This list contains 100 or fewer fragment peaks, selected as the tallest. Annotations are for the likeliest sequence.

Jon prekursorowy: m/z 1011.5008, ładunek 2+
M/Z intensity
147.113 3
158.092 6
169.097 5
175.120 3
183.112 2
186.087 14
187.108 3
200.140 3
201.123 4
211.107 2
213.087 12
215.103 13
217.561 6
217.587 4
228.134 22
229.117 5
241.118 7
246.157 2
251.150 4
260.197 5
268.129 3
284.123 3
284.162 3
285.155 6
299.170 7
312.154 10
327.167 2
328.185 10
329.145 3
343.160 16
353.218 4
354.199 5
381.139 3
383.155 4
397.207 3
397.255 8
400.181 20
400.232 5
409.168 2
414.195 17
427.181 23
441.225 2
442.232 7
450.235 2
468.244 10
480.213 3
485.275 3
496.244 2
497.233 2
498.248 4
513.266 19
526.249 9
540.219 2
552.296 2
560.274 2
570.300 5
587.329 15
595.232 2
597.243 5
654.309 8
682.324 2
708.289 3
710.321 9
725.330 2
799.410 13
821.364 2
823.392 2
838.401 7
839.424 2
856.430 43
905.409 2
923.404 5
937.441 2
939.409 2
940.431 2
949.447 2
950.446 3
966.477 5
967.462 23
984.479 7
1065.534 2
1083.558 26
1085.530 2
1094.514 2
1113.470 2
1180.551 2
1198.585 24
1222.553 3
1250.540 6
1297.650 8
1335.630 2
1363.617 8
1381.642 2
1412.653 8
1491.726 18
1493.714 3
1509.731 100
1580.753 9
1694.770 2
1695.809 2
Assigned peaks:
147.11,y1
260.20,y2
397.26,y3
587.33,y4
799.41,y6
856.43,y7
1083.56,y9
1198.59,y10
1297.65,y11
1509.73,y13
215.10,b2
328.19,b3
442.23,b4
513.27,b5
570.30,y4-NH3
966.48,y8-H2O
967.46,y8-NH3
1491.73,y13-H2O
496.24,b5-NH3
187.11,a2
158.09,NA-CO internal
169.10,AP internal
186.09,NA internal
200.14,IN-CO internal
201.12,DI-CO internal
213.09,PD internal
228.13,IN internal
229.12,DI internal
251.15,HL internal
284.12,APD internal
285.16,VQG internal
299.17,INA internal
312.15,PDV internal
343.16,DIN internal
400.18,DVQG internal
414.20,DINA internal
427.18,PDVD internal
441.23,W(+3.99)HL internal
526.25,PDVDV internal
540.22,PDW(+3.99)H internal
654.31,PDVDVQ internal
Peptide: VDINAPDVDVQGPDW(+3.99)HLK, probable, 90%
Modifications: oxidation to kynurenine on W15
Calculated mass: 2020.9854 Da
Error: +0.8 ppm
Explained intensity: 73%
Source protein: Neuroblast differentiation-associated protein AHNAK (AHNAK, Q09666)
Organism: Homo sapiens

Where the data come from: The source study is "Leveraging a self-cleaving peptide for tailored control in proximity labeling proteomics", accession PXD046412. Species: Homo sapiens. Sample conditions: material: cells; extract: streptavidin pull-down of biotinylated proteins. Enzyme: trypsin. These spectra were measured on Q Exactive HF. Where isotope peaks gave a fragment's charge, it was converted to its singly charged m/z.